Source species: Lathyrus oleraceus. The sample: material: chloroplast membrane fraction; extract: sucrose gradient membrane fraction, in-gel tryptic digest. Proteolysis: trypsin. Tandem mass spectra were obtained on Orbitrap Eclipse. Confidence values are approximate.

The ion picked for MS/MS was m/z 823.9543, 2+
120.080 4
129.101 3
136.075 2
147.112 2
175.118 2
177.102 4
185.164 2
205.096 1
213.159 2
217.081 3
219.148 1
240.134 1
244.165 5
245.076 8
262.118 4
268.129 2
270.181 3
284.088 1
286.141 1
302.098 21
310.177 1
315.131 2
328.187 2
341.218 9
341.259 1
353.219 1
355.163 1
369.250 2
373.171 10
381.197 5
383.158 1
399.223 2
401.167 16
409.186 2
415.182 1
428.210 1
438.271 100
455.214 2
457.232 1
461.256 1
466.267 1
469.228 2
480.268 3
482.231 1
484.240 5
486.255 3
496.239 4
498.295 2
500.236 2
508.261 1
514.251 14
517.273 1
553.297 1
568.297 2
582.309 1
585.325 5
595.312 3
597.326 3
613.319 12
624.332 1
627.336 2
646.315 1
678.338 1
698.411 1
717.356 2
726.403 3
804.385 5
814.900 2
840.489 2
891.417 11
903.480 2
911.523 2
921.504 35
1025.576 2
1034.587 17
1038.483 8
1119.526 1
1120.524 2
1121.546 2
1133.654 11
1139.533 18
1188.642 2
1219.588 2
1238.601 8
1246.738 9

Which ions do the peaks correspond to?
y1 +K = 147.112; y2 +P = 244.165; y3 +P = 341.218; y4 +P = 438.271; y5 +D = 553.297; y6 +A = 624.332; y9 +PTV = 921.504; y9++ = 461.256; y10 +I = 1034.587; y11 +V = 1133.654; y12 +L = 1246.738; b2 +DE = 245.076; b3 +G = 302.098; b4 +V = 401.167; b5 +L = 514.251; b6 +V = 613.319; b7 +I = 726.403; y1-H2O = 129.101; b3-H2O = 284.088; b4-H2O = 383.158; b5-H2O = 496.239; b6-H2O = 595.312; a2 = 217.081; a4 = 373.171; a5 = 486.255; a6 = 585.325; a7 = 698.411; internal VL-CO = 185.164; internal VL = 213.159; internal EGV-H2O = 268.129; internal GVL = 270.181; internal EGV = 286.141; internal GVLV = 369.250; internal EGVL = 399.223; internal PTVAD = 484.240

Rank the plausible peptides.
DEGVLVIPTVADPPPK
Est. probability: 99%